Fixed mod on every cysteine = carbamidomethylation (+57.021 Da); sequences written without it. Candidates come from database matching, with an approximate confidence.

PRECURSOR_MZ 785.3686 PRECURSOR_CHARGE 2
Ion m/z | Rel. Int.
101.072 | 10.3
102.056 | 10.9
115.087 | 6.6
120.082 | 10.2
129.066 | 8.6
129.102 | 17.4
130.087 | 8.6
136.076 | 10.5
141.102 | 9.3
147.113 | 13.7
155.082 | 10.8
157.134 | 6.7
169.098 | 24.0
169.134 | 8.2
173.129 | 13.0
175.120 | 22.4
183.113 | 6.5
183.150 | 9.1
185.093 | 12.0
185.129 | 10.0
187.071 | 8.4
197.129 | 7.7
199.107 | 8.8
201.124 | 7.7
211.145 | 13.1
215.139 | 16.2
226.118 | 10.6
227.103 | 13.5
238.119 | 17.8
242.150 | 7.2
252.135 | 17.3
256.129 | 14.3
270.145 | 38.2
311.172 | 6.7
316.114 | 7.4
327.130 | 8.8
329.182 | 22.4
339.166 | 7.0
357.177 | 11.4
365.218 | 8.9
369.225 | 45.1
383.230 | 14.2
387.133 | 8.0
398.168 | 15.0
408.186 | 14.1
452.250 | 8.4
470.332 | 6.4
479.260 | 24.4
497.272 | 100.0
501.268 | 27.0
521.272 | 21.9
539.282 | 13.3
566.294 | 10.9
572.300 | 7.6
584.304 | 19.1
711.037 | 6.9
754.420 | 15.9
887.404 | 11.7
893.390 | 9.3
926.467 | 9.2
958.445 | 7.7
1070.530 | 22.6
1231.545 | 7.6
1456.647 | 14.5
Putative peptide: LPECGSGDGSLQPPR (confidence 0.99)
Molecular formula: C64H104N20O24S | Calculated mass: 1568.7253 Da | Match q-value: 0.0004 | Taxon: Homo sapiens
Assigned peaks:
- imm Q, 101.072
- imm E, 102.056
- y1, 175.120
- a2, 183.150
- b2, 211.145
- y3, 369.225
- y7, 754.420
- y9, 926.467
- y11, 1070.530
- y14, 1456.647

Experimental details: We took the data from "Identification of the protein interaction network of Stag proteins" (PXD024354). organism=Homo sapiens. Chromatin fractionation, SA1 or IgG immunoprecipitation, short SDS-PAGE run, in-gel TCEP reduction, chloroacetamide alkylation, trypsin digestion; nanoLC C18 60 min gradient on Q Exactive Plus, DDA top10 HCD, MaxQuant LFQ and MSstats. Sample details: strain: HCT116 RAD21-mAID-mClover OsTIR1; material: chromatin-bound protein immunoprecipitate. The digestion used trypsin. The software merged each recognised isotope cluster into one peak at charge 1.